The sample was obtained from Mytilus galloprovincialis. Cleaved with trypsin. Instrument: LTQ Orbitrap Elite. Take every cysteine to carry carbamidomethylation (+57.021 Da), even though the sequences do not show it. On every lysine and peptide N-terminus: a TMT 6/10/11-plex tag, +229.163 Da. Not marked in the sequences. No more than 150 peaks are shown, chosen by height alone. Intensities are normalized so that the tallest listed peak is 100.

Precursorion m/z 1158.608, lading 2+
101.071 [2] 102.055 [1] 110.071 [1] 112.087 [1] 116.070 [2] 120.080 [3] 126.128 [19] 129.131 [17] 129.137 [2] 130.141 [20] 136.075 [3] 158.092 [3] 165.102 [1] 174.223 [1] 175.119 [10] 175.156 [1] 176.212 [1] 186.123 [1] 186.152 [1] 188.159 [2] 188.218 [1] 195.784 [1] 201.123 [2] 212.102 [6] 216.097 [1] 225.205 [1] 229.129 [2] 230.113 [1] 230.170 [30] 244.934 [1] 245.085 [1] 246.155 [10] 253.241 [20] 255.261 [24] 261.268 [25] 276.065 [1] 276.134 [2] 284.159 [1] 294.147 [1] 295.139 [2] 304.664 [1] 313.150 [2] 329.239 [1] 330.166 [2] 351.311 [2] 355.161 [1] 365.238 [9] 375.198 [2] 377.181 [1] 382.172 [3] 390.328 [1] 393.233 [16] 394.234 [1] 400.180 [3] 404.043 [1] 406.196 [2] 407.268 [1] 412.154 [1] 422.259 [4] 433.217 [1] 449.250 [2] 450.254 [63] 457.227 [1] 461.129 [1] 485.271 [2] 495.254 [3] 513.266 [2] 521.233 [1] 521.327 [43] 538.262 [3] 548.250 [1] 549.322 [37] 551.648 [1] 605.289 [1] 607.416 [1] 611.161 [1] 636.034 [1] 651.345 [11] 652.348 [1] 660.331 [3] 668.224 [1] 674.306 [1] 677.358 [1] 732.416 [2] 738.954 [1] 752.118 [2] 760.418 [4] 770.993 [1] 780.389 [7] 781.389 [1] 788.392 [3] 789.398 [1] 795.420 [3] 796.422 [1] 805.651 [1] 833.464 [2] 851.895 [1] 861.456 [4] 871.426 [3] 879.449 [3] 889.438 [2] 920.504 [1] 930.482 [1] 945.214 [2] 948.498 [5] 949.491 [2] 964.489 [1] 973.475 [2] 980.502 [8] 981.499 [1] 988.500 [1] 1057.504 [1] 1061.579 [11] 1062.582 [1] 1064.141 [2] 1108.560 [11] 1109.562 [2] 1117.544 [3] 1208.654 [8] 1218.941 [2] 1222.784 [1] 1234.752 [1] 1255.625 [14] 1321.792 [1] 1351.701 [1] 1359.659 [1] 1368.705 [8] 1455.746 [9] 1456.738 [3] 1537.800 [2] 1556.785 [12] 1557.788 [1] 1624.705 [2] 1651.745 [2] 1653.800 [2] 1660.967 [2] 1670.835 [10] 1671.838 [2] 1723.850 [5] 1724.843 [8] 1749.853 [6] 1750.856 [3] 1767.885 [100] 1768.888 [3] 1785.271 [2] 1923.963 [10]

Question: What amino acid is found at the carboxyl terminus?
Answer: R (arginine).

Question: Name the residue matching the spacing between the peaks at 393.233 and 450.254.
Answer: Here the gap is 57.021, a match for glycine (G) with its residue mass of 57.021.

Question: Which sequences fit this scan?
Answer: YGVPNTSLFQTVELYEAR, probability 99%

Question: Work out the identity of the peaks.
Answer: 1767.885 = y15, 450.254 = b2, 521.327 = a3, 549.322 = b3, 230.170 = tag ion, 130.141 = reporter ion, 126.128 = reporter ion, 129.131 = reporter ion, 393.233 = b1, 1255.625 = y10, 1556.785 = y13, 651.345 = y5, 1061.579 = b8, 1108.560 = y9, 175.119 = y1, 246.155 = y2, 1923.963 = y17, 1670.835 = y14, 1455.746 = y12, 365.238 = a1, 980.502 = y8, 1208.654 = b9, 1368.705 = y11, 780.389 = y6, 212.102 = internal PN, 948.498 = b7, 760.418 = b5, 422.259 = a2, 1456.738 = y12 iso1, 660.331 = internal PNTSLF, 158.092 = y1-NH3, 879.449 = y7, 120.080 = immonium F, 538.262 = y4, 1768.888 = y15 iso1, 136.075 = immonium Y, 400.180 = internal PNTS, 229.129 = y2-NH3, 313.150 = internal PNT, 1653.800 = y14-NH3, 276.134 = internal FQ, 375.198 = y3, 406.196 = internal ELY, 513.266 = internal PNTSL, 1109.562 = y9 iso1, 330.166 = internal TVE, 1671.838 = y14 iso1, 101.071 = immonium Q, 201.123 = internal SL, 295.139 = internal PNT-H2O, 129.137 = reporter ion, 930.482 = b7-H2O, 102.055 = immonium E, 652.348 = y5 iso1, 521.233 = y4-NH3, 112.087 = immonium R-NH3, 920.504 = a7, 377.181 = internal FQT, 230.113 = internal QT, 1062.582 = b8 iso1, 1557.788 = y13 iso1, 981.499 = y8 iso1, 216.097 = internal NT, 781.389 = y6 iso1, 394.234 = b1 iso1